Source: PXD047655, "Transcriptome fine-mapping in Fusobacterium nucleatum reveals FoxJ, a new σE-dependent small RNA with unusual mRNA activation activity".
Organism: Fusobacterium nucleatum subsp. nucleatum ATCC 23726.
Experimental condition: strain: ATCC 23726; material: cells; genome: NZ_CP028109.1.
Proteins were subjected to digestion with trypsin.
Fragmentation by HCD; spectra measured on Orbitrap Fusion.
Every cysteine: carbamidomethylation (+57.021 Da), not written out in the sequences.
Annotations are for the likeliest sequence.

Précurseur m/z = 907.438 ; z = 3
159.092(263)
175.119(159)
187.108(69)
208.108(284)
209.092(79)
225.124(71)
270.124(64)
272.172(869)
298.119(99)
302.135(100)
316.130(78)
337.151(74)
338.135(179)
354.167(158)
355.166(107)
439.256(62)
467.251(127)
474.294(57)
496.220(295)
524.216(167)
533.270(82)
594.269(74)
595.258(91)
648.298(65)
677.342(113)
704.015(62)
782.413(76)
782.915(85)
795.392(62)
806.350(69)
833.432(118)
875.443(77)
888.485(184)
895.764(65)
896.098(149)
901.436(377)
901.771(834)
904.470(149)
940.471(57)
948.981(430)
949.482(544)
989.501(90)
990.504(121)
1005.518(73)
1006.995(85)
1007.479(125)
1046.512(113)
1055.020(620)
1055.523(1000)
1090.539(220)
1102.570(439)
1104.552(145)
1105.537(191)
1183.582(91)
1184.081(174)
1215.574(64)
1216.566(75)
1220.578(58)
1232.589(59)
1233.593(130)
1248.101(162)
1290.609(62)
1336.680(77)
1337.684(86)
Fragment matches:
175.119,y(1) +R
677.342,y(6)
833.432,y(8) +GV
904.470,y(9) +A
1005.518,y(10) +T
1102.570,y(11) +P
1336.680,y(13) +PH
782.413,y(15)²⁺ +RA
875.443,y(17)²⁺ +GE
948.981,y(18)²⁺ +F
1055.020,y(20)²⁺ +PD
1090.539,y(21)²⁺ +A
1183.582,y(22)²⁺ +W
1248.101,y(23)²⁺ +E
355.166,b(3) +QPE
940.471,y(18)-NH3²⁺
1046.512,y(20)-NH3²⁺
208.108,b(2)-H2O
209.092,b(2)-NH3
337.151,b(3)-H2O
338.135,b(3)-NH3
524.216,b(4)-NH3
594.269,b(5)-H2O
595.258,b(5)-NH3
806.350,b(7)-H2O
648.298,b(11)-H2O²⁺
901.436,parent-H2O³⁺
901.771,parent-NH3³⁺
298.119,EW-H2O internal
316.130,EW internal
159.092,immonium W
782.915,y(15)²⁺+i
949.482,y(18)²⁺+i
1055.523,y(20)²⁺+i
1184.081,y(22)²⁺+i
1337.684,y(13)+i
Putative IDs:
1. QPEWAPDFGERAPHPTAGVTAIGCR	0.99
PTMs: only the fixed ones; Monoisotopic mass: 2719.2925 Da; Intensity explained: 68%; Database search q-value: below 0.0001; Protein match: glutamate formimidoyltransferase (ftcD, D5RBK0); Location: 155-179; Taxon: Fusobacterium nucleatum; Measured neutral mass: 2719.292 Da; Residues whose order the peaks leave open: Q1-P2, P6-D7, G9-E10, R11-A12, P13-H14, G18-V19, T20-C24